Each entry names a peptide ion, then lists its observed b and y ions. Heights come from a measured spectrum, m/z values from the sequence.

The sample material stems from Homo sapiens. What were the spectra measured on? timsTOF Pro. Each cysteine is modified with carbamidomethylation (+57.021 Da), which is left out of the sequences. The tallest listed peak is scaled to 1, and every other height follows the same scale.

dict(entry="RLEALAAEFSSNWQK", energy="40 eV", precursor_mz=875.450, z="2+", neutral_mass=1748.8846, peaks=[(399.235, 1.00, "b(3)"), (583.356, 0.87, "b(5)"), (725.430, 0.66, "b(7)"), (461.251, 0.62, "y(3)"), (1289.648, 0.62, "b(12)"), (1001.541, 0.61, "b(9)"), (654.393, 0.51, "b(6)"), (854.473, 0.51, "b(8)"), (1096.506, 0.47, "y(9)"), (575.294, 0.34, "y(4)"), (896.426, 0.31, "y(7)"), (1025.469, 0.30, "y(8)"), (749.358, 0.19, "y(6)"), (662.326, 0.14, "y(5)")])

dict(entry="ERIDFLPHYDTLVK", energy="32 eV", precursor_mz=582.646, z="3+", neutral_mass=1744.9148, peaks=[(694.336, 1.00, "b(11)^2"), (514.262, 0.93, "b(4)"), (359.265, 0.58, "y(3)"), (661.330, 0.57, "b(5)"), (774.414, 0.50, "b(6)"), (643.812, 0.47, "b(10)^2"), (436.237, 0.47, "b(7)^2"), (871.467, 0.42, "b(7)"), (1008.526, 0.42, "b(8)"), (738.403, 0.40, "y(6)"), (460.313, 0.39, "y(4)"), (486.761, 0.39, "y(8)^2"), (504.767, 0.35, "b(8)^2"), (586.298, 0.30, "b(9)^2"), (972.515, 0.22, "y(8)"), (438.235, 0.19, "y(7)^2"), (875.462, 0.19, "y(7)"), (616.837, 0.19, "y(10)^2"), (387.711, 0.08, "b(6)^2")])

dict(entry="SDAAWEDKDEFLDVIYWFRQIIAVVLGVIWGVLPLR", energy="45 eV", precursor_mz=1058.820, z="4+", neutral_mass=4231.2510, peaks=[(761.820, 1.00, "b(13)^2"), (345.140, 0.80, "b(4)"), (867.896, 0.80, "b(15)^2"), (1314.624, 0.78, "b(21)^2"), (1258.082, 0.77, "b(20)^2"), (953.593, 0.71, "y(8)"), (1321.835, 0.62, "y(12)"), (840.509, 0.54, "y(7)"), (654.430, 0.53, "y(6)"), (597.408, 0.51, "y(5)"), (949.428, 0.48, "b(16)^2"), (1406.684, 0.44, "b(23)^2"), (1456.219, 0.43, "b(24)^2"), (498.340, 0.33, "y(4)"), (385.256, 0.32, "y(3)"), (704.307, 0.32, "b(12)^2"), (1109.683, 0.14, "y(10)"), (1168.212, 0.13, "y(20)^2")])

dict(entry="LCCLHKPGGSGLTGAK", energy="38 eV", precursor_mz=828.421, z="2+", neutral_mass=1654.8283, peaks=[(812.391, 1.00, "b(6)"), (684.296, 0.41, "b(5)"), (1109.606, 0.40, "y(12)"), (434.153, 0.39, "b(3)"), (972.547, 0.39, "y(11)"), (909.443, 0.32, "b(7)"), (690.378, 0.31, "y(8)"), (274.122, 0.25, "b(2)"), (844.452, 0.13, "y(10)")])

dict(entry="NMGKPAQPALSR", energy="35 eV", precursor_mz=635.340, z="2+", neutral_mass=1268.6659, peaks=[(839.473, 1.00, "y(8)"), (671.383, 0.20, "y(6)"), (262.151, 0.16, "y(2)"), (543.325, 0.14, "y(5)"), (303.112, 0.10, "b(3)"), (742.421, 0.08, "y(7)"), (246.091, 0.07, "b(2)"), (824.408, 0.06, "b(8)"), (1024.590, 0.06, "y(10)"), (599.297, 0.06, "b(6)"), (431.207, 0.06, "b(4)"), (446.272, 0.05, "y(4)"), (528.260, 0.05, "b(5)"), (967.568, 0.04, "y(9)")])

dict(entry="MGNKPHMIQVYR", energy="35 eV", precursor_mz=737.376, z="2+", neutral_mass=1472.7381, peaks=[(338.182, 1.00, "y(2)"), (665.319, 0.79, "b(6)"), (678.393, 0.70, "y(5)"), (565.309, 0.56, "y(4)"), (909.443, 0.52, "b(8)"), (1299.634, 0.52, "b(11)"), (431.207, 0.42, "b(4)"), (1043.546, 0.32, "y(8)"), (946.493, 0.30, "y(7)"), (1285.683, 0.13, "y(10)")])

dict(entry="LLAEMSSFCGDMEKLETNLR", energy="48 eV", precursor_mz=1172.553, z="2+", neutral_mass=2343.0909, peaks=[(503.294, 1.00, "y(4)"), (1465.677, 0.89, "y(12)"), (745.420, 0.69, "y(6)"), (632.336, 0.62, "y(5)"), (558.296, 0.55, "b(5)"), (873.515, 0.52, "y(7)"), (645.328, 0.46, "b(6)"), (298.213, 0.37, "b(3)"), (427.255, 0.17, "b(4)"), (1039.459, 0.17, "b(9)"), (1471.590, 0.17, "b(13)")])

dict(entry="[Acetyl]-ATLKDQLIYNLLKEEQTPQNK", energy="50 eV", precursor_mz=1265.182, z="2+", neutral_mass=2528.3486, peaks=[(587.315, 1.00, "y(5)"), (571.309, 0.81, "b(5)"), (699.367, 0.76, "b(6)"), (486.267, 0.69, "y(4)"), (1214.638, 0.69, "y(10)"), (844.416, 0.49, "y(7)"), (973.458, 0.37, "y(8)"), (389.214, 0.36, "y(3)"), (812.451, 0.33, "b(7)")])

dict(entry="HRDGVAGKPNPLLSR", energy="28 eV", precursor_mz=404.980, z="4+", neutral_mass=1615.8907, peaks=[(693.343, 1.00, "b(7)"), (699.415, 0.57, "y(6)"), (375.235, 0.55, "y(3)"), (466.216, 0.54, "b(4)"), (293.190, 0.50, "y(5)^2"), (821.438, 0.46, "b(8)"), (565.297, 0.39, "b(11)^2"), (636.321, 0.38, "b(6)"), (488.319, 0.37, "y(4)"), (585.372, 0.36, "y(5)"), (565.284, 0.25, "b(5)")])

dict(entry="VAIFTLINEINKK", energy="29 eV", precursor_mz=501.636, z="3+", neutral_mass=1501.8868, peaks=[(536.822, 1.00, "y(9)^2"), (429.756, 0.96, "y(7)^2"), (389.251, 0.81, "y(3)"), (610.356, 0.81, "y(10)^2"), (745.420, 0.58, "y(6)"), (758.481, 0.51, "b(7)"), (631.377, 0.50, "y(5)"), (666.898, 0.49, "y(11)^2"), (702.417, 0.48, "y(12)^2"), (858.504, 0.47, "y(7)"), (971.588, 0.47, "y(8)"), (373.214, 0.41, "y(6)^2"), (1072.636, 0.34, "y(9)"), (486.298, 0.27, "y(8)^2"), (502.335, 0.26, "y(4)"), (275.208, 0.24, "y(2)"), (1219.704, 0.23, "y(10)"), (532.313, 0.21, "b(5)"), (645.397, 0.11, "b(6)")])

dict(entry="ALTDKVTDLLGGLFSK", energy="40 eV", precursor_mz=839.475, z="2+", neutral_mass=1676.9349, peaks=[(608.340, 1.00, "y(6)"), (949.535, 0.79, "y(9)"), (729.414, 0.77, "b(7)"), (401.203, 0.69, "b(4)"), (957.525, 0.61, "b(9)"), (628.366, 0.51, "b(6)"), (234.145, 0.50, "y(2)"), (494.297, 0.49, "y(4)"), (721.424, 0.42, "y(7)"), (1184.652, 0.41, "b(12)"), (1070.609, 0.39, "b(10)"), (551.319, 0.33, "y(5)"), (381.213, 0.28, "y(3)"), (1050.583, 0.27, "y(10)"), (529.298, 0.21, "b(5)"), (834.508, 0.21, "y(8)"), (1277.746, 0.12, "y(12)"), (844.441, 0.11, "b(8)"), (1149.651, 0.09, "y(11)")])